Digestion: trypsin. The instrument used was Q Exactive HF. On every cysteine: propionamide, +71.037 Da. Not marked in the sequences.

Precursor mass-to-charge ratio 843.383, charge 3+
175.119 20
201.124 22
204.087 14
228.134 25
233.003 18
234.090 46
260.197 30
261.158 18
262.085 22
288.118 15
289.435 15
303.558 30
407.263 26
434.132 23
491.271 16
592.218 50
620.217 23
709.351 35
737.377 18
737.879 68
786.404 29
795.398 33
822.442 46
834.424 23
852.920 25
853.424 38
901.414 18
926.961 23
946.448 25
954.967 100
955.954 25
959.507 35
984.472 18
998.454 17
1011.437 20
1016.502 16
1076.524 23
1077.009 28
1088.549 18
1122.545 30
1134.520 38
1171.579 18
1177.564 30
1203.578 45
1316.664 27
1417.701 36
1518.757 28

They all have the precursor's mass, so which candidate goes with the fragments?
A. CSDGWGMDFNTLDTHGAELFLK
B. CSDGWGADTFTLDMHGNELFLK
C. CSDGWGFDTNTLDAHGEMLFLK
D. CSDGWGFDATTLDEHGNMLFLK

Select D (CSDGWGFDATTLDEHGNMLFLK).

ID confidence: confident, 99%
Peaks accounted for: 234.090 (a2), 260.197 (y2), 261.158 (int LF), 262.085 (b2), 288.118 (int DAT), 407.263 (y3), 434.132 (b4), 592.218 (a5), 620.217 (b5), 709.351 (y12(2+)), 786.404 (y14-H2O(2+)), 795.398 (y14(2+)), 822.442 (y7), 852.920 (y15(2+)), 853.424 (y15(2+) 13C), 946.448 (y17-NH3(2+)), 954.967 (y17(2+)), 959.507 (y8), 1076.524 (y19(2+)), 1088.549 (y9), 1203.578 (y10), 1316.664 (y11), 1417.701 (y12), 1518.757 (y13)